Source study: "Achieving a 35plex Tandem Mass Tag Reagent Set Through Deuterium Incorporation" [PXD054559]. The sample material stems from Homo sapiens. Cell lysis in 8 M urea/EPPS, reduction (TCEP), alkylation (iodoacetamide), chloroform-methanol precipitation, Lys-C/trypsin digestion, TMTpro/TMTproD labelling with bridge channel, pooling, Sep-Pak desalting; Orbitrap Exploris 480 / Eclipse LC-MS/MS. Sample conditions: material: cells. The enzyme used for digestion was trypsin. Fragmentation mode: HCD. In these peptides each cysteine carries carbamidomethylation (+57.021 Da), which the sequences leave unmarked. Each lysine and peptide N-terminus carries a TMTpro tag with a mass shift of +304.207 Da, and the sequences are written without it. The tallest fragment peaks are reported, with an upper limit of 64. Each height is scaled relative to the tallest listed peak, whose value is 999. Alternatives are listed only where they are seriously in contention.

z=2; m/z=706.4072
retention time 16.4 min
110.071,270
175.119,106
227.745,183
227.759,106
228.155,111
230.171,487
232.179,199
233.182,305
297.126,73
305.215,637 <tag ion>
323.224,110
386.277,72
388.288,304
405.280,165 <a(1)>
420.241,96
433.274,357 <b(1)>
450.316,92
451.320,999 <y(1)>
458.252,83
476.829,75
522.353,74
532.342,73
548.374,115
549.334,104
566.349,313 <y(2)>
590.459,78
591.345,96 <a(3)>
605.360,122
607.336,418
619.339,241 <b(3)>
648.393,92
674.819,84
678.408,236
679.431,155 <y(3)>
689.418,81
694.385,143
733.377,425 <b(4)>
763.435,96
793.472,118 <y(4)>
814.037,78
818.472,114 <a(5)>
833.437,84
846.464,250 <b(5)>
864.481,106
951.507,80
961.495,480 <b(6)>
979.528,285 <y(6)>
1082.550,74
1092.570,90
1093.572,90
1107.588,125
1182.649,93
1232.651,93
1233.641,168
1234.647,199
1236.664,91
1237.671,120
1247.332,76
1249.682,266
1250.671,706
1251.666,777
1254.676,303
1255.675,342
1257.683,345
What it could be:
1) QGENIDK [0.95]
Modifications: only the fixed ones; Formula: C48[13C]14H104N12[15N]4O20; Calculated mass: 1410.7964 Da; Mass error: +2.4 ppm; Cleavages seen: 5 of 6; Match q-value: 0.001; Source protein: Protein TASOR 2 (TASOR2, Q5VWN6); Protein positions: 101-107; Species: Homo sapiens; Neutral mass: 1410.800 Da; Residues whose order the peaks leave open: G2-E3